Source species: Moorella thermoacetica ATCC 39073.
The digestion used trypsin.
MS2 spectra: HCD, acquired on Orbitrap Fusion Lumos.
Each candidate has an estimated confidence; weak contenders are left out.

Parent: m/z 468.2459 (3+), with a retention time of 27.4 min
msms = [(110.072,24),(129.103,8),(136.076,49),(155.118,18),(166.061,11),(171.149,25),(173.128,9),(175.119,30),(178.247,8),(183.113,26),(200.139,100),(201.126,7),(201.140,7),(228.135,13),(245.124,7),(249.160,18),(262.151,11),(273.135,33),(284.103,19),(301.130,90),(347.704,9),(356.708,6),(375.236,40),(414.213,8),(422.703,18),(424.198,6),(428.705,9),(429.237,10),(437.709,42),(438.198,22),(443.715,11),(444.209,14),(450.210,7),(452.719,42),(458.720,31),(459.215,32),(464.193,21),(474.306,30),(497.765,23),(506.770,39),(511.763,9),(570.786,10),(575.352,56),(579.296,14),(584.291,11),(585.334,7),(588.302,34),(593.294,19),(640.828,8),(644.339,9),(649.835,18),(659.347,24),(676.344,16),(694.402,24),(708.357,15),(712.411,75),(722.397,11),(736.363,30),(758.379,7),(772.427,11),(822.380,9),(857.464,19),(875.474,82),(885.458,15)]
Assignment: NLYHYHTVISR
Match probability: 99%
Other possibilities: nothing close
PTMs: none
Molecular formula: C64H95N19O17
Intensity explained: 61%
Bonds covered: 9 of 10
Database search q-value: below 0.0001
Neutral mass: 1401.716 Da
Order not fixed by the main ion series: N1-L2
Fragment annotation:
| m/z | ion |
|---|---|
| 200.139 | a2 |
| 301.130 | int YH |
| 875.474 | y7 |
| 712.411 | y6 |
| 575.352 | y5 |
| 136.076 | imm. Y |
| 375.236 | y3 |
| 506.770 | y8^2 |
| 588.302 | y9^2 |
| 273.135 | int YH-CO |
| 175.119 | y1 |
| 474.306 | y4 |
| 183.113 | int TV-H2O |
| 110.072 | imm. H |
| 694.402 | y6-H2O |
| 497.765 | y8-H2O^2 |
| 464.193 | int YHY |
| 857.464 | y7-H2O |
| 579.296 | y9-H2O^2 |
| 228.135 | b2 |
| 262.151 | y2 |
| 429.237 | y7-H2O^2 |
| 173.128 | int TV-CO |
| 347.704 | y6-H2O^2 |
| 414.213 | int LYH |
| 245.124 | y2-NH3 |
| 201.126 | int TV |
| 201.140 | a2+i |
| 356.708 | y6^2 |